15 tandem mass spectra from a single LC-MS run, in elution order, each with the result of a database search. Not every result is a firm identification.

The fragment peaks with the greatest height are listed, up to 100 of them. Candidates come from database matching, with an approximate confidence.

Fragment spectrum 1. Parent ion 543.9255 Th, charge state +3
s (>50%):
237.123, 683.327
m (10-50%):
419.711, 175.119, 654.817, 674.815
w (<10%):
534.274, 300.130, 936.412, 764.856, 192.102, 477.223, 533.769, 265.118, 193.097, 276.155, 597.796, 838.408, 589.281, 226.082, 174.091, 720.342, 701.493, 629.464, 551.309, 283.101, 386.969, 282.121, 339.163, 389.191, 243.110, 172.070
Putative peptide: TYGNQLDTGEGYRR (0.99)
Backbone bonds with an ion: 9 of 13; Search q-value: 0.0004
Assignments: 175.119 [y1 +R]; 551.309 [y4 +GYR]; 276.155 [y4^2]; 838.408 [y7 +TGE]; 419.711 [y7^2]; 477.223 [y8^2 +D]; 533.769 [y9^2 +L]; 597.796 [y10^2 +Q]; 654.817 [y11^2 +N]; 683.327 [y12^2 +G]; 764.856 [y13^2 +Y]; 265.118 [b2 +TY]; 534.274 [y4-NH3]; 720.342 [y6-NH3]; 936.412 [y8-NH3]; 589.281 [y10-NH3^2]; 674.815 [y12-NH3^2]; 237.123 [a2]; 172.070 [int(GN)]; 243.110 [int(NQ)]; 300.130 [int(GNQ)]

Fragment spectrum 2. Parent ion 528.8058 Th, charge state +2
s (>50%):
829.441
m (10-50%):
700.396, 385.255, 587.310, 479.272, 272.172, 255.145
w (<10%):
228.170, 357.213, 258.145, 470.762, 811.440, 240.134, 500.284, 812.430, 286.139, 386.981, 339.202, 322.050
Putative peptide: VKELSDLPR (0.99)
Backbone bonds with an ion: 7 of 8; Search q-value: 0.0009
Assignments: 272.172 [y2 +PR]; 385.255 [y3 +L]; 500.284 [y4 +D]; 587.310 [y5 +S]; 700.396 [y6 +L]; 829.441 [y7 +E]; 479.272 [y8^2 +K]; 228.170 [b2 +VK]; 357.213 [b3 +E]; 255.145 [y2-NH3]; 811.440 [y7-H2O]; 470.762 [y8-NH3^2]; 339.202 [b3-H2O]; 240.134 [int(KE-H2O)]; 258.145 [int(KE)]

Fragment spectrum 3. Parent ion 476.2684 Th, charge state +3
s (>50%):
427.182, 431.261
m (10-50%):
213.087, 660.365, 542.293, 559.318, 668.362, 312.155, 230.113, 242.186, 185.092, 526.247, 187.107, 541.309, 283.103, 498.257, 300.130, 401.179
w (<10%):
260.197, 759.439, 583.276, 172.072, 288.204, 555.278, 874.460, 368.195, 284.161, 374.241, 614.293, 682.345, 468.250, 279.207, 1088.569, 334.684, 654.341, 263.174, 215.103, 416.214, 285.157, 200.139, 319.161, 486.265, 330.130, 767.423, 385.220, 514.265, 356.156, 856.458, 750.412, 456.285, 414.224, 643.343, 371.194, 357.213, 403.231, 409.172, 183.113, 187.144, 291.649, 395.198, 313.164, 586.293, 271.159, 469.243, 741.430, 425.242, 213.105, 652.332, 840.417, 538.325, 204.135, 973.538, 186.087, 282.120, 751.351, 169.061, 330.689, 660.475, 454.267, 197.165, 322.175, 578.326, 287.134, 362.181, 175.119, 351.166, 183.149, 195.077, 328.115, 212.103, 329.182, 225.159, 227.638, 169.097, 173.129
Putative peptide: LKPDVDVTQGNIK (0.99)
Backbone bonds with an ion: 10 of 12; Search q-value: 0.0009
Assignments: 260.197 [y2 +IK]; 374.241 [y3 +N]; 431.261 [y4 +G]; 559.318 [y5 +Q]; 660.365 [y6 +T]; 330.689 [y6^2]; 759.439 [y7 +V]; 874.460 [y8 +D]; 973.538 [y9 +V]; 1088.569 [y10 +D]; 242.186 [b2 +LK]; 454.267 [b4 +PD]; 227.638 [b4^2]; 668.362 [b6 +VD]; 334.684 [b6^2]; 767.423 [b7 +V]; 357.213 [y3-NH3]; 542.293 [y5-NH3]; 643.343 [y6-NH3]; 322.175 [y6-NH3^2]; 741.430 [y7-H2O]; 856.458 [y8-H2O]; 225.159 [b2-NH3]; 750.412 [b7-NH3]; 285.157 [int(GNI)]; 287.134 [int(TQG)]; 300.130 [int(QGN)]; 312.155 [int(PDV)]; 329.182 [int(VTQ)]; 330.130 [int(DVD)]; 401.179 [int(TQGN)]; 427.182 [int(PDVD)]; 526.247 [int(PDVDV)]

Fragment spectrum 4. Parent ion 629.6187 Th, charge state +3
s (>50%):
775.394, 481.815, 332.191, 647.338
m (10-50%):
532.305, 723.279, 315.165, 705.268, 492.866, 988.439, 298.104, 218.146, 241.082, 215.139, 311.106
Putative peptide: M[+15.9949]YNGGTTLEEAGDSINAK (0.90)
Backbone bonds with an ion: 6 of 17; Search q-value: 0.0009
Assignments: 218.146 [y2 +AK]; 332.191 [y3 +N]; 532.305 [y5 +SI]; 647.338 [y6 +D]; 775.394 [y8 +AG]; 311.106 [b2 +M[+15.9949]Y]; 315.165 [y3-NH3]; 723.279 [b7-H2O]; 215.139 [int(TL)]

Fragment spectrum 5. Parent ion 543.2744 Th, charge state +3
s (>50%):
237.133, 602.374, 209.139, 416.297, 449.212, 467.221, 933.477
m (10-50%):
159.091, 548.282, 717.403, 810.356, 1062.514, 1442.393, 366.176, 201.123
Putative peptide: HVETVEDTDWLRK (0.99)
Backbone bonds with an ion: 9 of 12; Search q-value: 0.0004
Assignments: 416.297 [y3 +LRK]; 602.374 [y4 +W]; 717.403 [y5 +D]; 933.477 [y7 +DT]; 1062.514 [y8 +E]; 237.133 [b2 +HV]; 366.176 [b3 +E]; 467.221 [b4 +T]; 810.356 [b7 +VED]; 449.212 [b4-H2O]; 548.282 [b5-H2O]; 209.139 [a2]; 201.123 [int(TV)]; 159.091 [immonium W]

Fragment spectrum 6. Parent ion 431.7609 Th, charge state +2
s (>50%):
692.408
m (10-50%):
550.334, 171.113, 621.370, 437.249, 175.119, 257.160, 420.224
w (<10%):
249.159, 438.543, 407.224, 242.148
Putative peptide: GIAALYVR (0.99)
Backbone bonds with an ion: 5 of 7; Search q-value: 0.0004
Assignments: 175.119 [y1 +R]; 437.249 [y3 +YV]; 550.334 [y4 +L]; 621.370 [y5 +A]; 692.408 [y6 +A]; 171.113 [b2 +GI]; 242.148 [b3 +A]; 257.160 [y2-NH3]; 420.224 [y3-NH3]

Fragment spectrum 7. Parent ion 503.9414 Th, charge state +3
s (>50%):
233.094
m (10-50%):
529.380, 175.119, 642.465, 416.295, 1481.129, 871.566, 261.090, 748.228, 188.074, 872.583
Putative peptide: MEYSQTQLLLKR (0.99)
Backbone bonds with an ion: 6 of 11; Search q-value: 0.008
Assignments: 175.119 [y1 +R]; 416.295 [y3 +LK]; 529.380 [y4 +L]; 642.465 [y5 +L]; 871.566 [y7 +TQ]; 261.090 [b2 +ME]; 233.094 [a2]

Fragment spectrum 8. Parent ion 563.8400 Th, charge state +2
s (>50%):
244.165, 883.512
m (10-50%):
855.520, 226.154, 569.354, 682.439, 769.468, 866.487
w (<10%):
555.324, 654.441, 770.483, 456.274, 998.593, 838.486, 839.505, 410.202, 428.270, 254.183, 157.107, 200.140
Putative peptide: RWLLISNPK (0.99)
Backbone bonds with an ion: 5 of 8; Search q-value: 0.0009
Assignments: 244.165 [y2 +PK]; 456.274 [b3 +RWL]; 569.354 [b4 +L]; 682.439 [b5 +I]; 769.468 [b6 +S]; 883.512 [b7 +N]; 226.154 [y2-H2O]; 866.487 [b7-NH3]; 654.441 [a5]; 855.520 [a7]; 555.324 [p-NH3^2]

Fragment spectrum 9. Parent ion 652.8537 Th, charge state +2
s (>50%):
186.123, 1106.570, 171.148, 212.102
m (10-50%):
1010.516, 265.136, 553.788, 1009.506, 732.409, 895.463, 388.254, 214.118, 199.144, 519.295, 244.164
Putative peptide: VVPNYNVMGIAK (0.99)
Backbone bonds with an ion: 6 of 11; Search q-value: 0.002
Assignments: 388.254 [y4]; 519.295 [y5 +M]; 732.409 [y7 +NV]; 895.463 [y8 +Y]; 1009.506 [y9 +N]; 1106.570 [y10 +P]; 553.788 [y10^2]; 199.144 [b2 +VV]; 171.148 [a2]; 186.123 [int(NV-CO)]; 212.102 [int(PN)]; 214.118 [int(NV)]; 1010.516 [y9+i]

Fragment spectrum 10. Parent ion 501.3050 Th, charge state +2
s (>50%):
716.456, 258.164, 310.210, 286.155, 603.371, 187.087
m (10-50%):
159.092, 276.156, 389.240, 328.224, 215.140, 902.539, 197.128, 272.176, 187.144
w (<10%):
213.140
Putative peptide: VWITLLEK (0.99)
Backbone bonds with an ion: 5 of 7; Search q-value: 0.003
Assignments: 276.156 [y2 +EK]; 389.240 [y3 +L]; 603.371 [y5 +TL]; 716.456 [y6 +I]; 902.539 [y7 +W]; 286.155 [b2 +VW]; 187.144 [int(IT-CO)]; 197.128 [int(IT-H2O)]; 215.140 [int(IT)]; 328.224 [int(ITL)]; 159.092 [immonium W]

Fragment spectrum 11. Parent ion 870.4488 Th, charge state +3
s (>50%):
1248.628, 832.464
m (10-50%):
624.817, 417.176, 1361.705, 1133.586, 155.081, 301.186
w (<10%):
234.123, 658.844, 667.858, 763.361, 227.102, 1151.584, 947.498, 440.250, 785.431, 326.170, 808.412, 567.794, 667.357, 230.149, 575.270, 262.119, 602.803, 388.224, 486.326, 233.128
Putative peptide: KTETDNGKINFIPGFDPYIGNIR (0.90)
Backbone bonds with an ion: 7 of 22; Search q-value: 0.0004
Assignments: 832.464 [y7]; 947.498 [y8 +D]; 1151.584 [y10 +GF]; 230.149 [b2 +KT]; 575.270 [b5 +ETD]; 1248.628 [b11]; 624.817 [b11^2]; 1361.705 [b12 +I]; 1133.586 [y10-H2O]; 155.081 [int(PG)]; 234.123 [int(NF-CO)]; 262.119 [int(NF)]; 417.176 [int(PGFD)]

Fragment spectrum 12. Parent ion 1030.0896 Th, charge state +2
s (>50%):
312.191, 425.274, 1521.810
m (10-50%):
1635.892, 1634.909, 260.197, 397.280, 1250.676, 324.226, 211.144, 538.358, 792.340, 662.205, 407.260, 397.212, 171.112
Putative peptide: TPLIIGSKEDVALVESFIK (0.90)
Backbone bonds with an ion: 5 of 18; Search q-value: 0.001
Assignments: 260.197 [y2 +IK]; 407.260 [y3 +F]; 1521.810 [y14]; 1634.909 [y15 +I]; 312.191 [b3 +TPL]; 425.274 [b4 +I]; 538.358 [b5 +I]; 1635.892 [b16-NH3]; 171.112 [a2]; 397.280 [a4]; 211.144 [int(PL)]; 324.226 [int(PLI)]

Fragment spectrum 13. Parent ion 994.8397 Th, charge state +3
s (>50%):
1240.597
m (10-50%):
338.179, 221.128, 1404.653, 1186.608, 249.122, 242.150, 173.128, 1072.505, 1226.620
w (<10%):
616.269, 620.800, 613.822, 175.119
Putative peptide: TFTFDKPIFGALLQYPATNGAIYDYR (0.60)
Assignments: 175.119 [y1 +R]; 338.179 [y2 +Y]; 616.269 [y4 +YD]; 1072.505 [y9]; 1240.597 [y11 +PA]; 620.800 [y11^2]; 249.122 [b2 +TF]; 221.128 [a2]; 242.150 [int(LQ)]

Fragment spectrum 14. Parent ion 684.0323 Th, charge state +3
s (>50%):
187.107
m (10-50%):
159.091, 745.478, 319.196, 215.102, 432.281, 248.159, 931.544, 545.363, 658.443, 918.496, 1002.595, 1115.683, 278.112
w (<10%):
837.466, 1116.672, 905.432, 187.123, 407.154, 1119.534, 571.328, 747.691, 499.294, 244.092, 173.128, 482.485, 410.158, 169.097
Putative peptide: DVYNEGEKLAWSIIIATK (0.99)
Backbone bonds with an ion: 10 of 17; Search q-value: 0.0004
Assignments: 248.159 [y2 +TK]; 319.196 [y3 +A]; 432.281 [y4 +I]; 545.363 [y5 +I]; 658.443 [y6 +I]; 745.478 [y7 +S]; 1002.595 [y9 +AW]; 1115.683 [y10 +L]; 918.496 [y16^2]; 215.102 [b2 +DV]; 1119.534 [b10]; 187.107 [a2]; 244.092 [int(NE)]; 278.112 [int(YN)]; 407.154 [int(YNE)]; 159.091 [immonium W]

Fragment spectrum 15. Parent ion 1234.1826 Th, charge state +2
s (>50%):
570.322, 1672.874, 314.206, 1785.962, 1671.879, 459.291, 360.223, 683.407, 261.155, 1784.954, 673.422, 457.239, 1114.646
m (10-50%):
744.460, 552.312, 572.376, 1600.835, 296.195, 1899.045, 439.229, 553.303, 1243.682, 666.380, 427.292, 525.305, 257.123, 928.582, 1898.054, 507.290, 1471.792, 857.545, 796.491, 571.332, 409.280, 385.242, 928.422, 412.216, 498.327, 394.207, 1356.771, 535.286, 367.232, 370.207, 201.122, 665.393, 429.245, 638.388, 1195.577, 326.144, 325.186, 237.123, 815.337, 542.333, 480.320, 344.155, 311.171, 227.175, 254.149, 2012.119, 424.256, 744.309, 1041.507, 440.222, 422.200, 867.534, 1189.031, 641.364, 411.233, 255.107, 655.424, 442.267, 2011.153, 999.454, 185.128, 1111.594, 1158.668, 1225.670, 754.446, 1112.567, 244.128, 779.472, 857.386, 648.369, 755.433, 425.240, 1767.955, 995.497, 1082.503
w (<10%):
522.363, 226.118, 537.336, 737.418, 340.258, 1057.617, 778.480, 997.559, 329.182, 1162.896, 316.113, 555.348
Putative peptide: AGQSLLIIAEDIEGEALATLVVNK (0.99)
Backbone bonds with an ion: 20 of 23; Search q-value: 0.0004
Assignments: 261.155 [y2 +NK]; 360.223 [y3 +V]; 459.291 [y4 +V]; 572.376 [y5 +L]; 673.422 [y6 +T]; 744.460 [y7 +A]; 857.545 [y8 +L]; 928.582 [y9 +A]; 1057.617 [y10 +E]; 1114.646 [y11 +G]; 1243.682 [y12 +E]; 1356.771 [y13 +I]; 1471.792 [y14 +D]; 1600.835 [y15 +E]; 1671.879 [y16 +A]; 1784.954 [y17 +I]; 1898.054 [y18 +I]; 2011.153 [y19 +L]; 257.123 [b3 +AGQ]; 344.155 [b4 +S]; 457.239 [b5 +L]; 570.322 [b6 +L]; 683.407 [b7 +I]; 796.491 [b8 +I]; 867.534 [b9 +A]; 1111.594 [b11 +ED]; 244.128 [y2-NH3]; 442.267 [y4-NH3]; 555.348 [y5-NH3]; 1767.955 [y17-NH3]; 997.559 [y19-NH3^2]; 326.144 [b4-H2O]; 439.229 [b5-H2O]; 552.312 [b6-H2O]; 553.303 [b6-NH3]; 665.393 [b7-H2O]; 666.380 [b7-NH3]; 778.480 [b8-H2O]; 779.472 [b8-NH3]; 429.245 [a5]; 1225.670 [p-NH3^2]; 185.128 [int(IA)]; 201.122 [int(SL)]; 227.175 [int(LL)]; 296.195 [int(SLL-H2O)]; 311.171 [int(QSL-H2O)]; 314.206 [int(SLL)]; 316.113 [int(AED)]; 329.182 [int(QSL)]; 340.258 [int(LLI)]; 385.242 [int(ATLV)]; 427.292 [int(SLLI)]; 1672.874 [y16+i]; 1785.962 [y17+i]; 1899.045 [y18+i]

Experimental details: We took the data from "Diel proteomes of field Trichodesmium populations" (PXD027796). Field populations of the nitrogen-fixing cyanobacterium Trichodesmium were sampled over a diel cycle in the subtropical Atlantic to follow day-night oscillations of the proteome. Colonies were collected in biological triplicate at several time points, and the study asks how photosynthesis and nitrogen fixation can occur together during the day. Sample details: organism: Trichodesmium; material: colonies of mixed morphology; setting: open ocean surface, subtropical Atlantic; extract: SDS protein extract, tryptic digest. Digestion enzyme: trypsin. MS used: Q Exactive HF.